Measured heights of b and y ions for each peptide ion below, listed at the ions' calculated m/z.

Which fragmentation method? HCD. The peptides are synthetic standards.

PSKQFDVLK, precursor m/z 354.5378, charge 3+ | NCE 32
147.113	100	y1
157.097	21	b3^2
185.092	11	b2
221.126	3	b4^2
260.197	70	y2
313.187	21	b3
352.174	26	b6^2
359.265	28	y3
401.708	4	b7^2
439.261	5	y7^2
441.246	19	b4
474.292	27	y4
482.777	5	y8^2
588.314	9	b5
621.361	21	y5
703.341	18	b6
749.419	22	y6
802.409	6	b7

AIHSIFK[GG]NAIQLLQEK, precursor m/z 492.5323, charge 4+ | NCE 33
147.113	19	y1
185.128	9	b2
259.153	7	y4^2
276.155	21	y2
315.695	3	y5^2
322.187	31	b3
366.201	7	b9^3
379.724	4	y6^2
404.214	36	y3
409.219	23	b4
456.259	11	b7^2
484.277	7	b12^3
513.280	15	b8^2
517.298	90	y4
522.303	22	b5
548.799	44	b9^2
605.341	14	b10^2
630.382	100	y5
669.372	40	b6
723.409	7	y11^2
758.441	68	y6
871.525	8	y7
911.510	12	b7
1025.553	6	b8
1096.590	7	b9

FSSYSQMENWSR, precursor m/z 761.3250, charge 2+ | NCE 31
175.119	14	y1
235.108	20	b2
262.151	17	y2
322.140	5	b3
448.230	14	y3
562.273	30	y4
691.316	40	y5
822.356	60	y6
950.415	37	y7
1037.447	100	y8
1200.510	28	y9
1287.542	39	y10
1374.574	15	y11

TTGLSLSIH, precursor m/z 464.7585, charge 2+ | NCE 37
156.077	100	y1
203.103	17	b2
260.124	4	b3
269.161	20	y2
356.193	19	y3
469.277	8	y4
556.309	19	y5
669.393	3	y6
726.414	10	y7
827.462	2	y8

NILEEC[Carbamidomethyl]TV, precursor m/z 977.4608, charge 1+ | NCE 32
219.134	15	y2
228.134	100	b2
341.218	57	b3
379.165	19	y3
470.261	29	b4
508.207	5	y4
599.304	16	b5
637.250	2	y5
750.334	4	y6
759.334	4	b6

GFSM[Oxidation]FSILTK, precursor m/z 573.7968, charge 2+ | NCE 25
147.113	34	y1
205.097	54	b2
248.160	51	y2
292.129	22	b3
361.245	37	y3
428.236	10	y7^2
439.165	12	b4
471.752	57	y8^2
474.329	12	y4
545.286	15	y9^2
561.361	40	y5
586.233	4	b5
708.429	100	y6
855.464	31	y7
942.496	76	y8

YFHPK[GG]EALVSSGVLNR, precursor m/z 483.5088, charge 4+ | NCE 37
175.119	25	y1
201.627	3	y3^2
251.161	1	y4^2
289.162	27	y2
311.139	3	b2
402.246	100	y3
448.198	31	b3
494.238	4	b7^2
501.314	21	y4
550.780	4	b8^2
558.336	44	y5
645.368	26	y6
732.400	22	y7
787.389	2	b5
916.431	5	b6
987.468	10	b7
1100.552	7	b8

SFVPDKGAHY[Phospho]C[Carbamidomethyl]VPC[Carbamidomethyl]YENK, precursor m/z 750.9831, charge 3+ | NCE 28
147.113	5	y1
235.108	74	b2
261.156	8	y2
334.176	11	b3
390.198	1	y3
405.676	4	y6^2
553.262	2	y4
591.753	2	b10^2
671.768	7	b11^2
721.302	5	b12^2
789.299	5	y12^2
810.345	39	y6
853.347	14	y13^2
909.413	4	y7
959.387	100	y15^2
1008.921	14	y16^2
1069.444	2	y8
1312.474	2	y9
1441.597	1	b12

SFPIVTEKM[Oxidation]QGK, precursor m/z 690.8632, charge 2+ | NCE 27
204.134	2	y2
235.108	5	b2
332.160	5	b3
445.245	2	b4
468.745	4	y8^2
479.228	2	y4
525.287	2	y9^2
544.313	1	b5
573.813	100	y10^2
607.323	3	y5
647.347	3	y11^2
736.366	3	y6
837.413	14	y7
936.482	14	y8
1049.566	4	y9
1146.619	10	y10

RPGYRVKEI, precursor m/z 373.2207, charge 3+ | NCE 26
132.102	23	y1
254.161	5	b2
311.183	4	b3
315.677	17	b5^2
365.211	10	b6^2
389.239	1	y3
429.259	72	b7^2
474.246	3	b4
481.277	12	y8^2
493.780	100	b8^2
864.494	2	y7
961.547	5	y8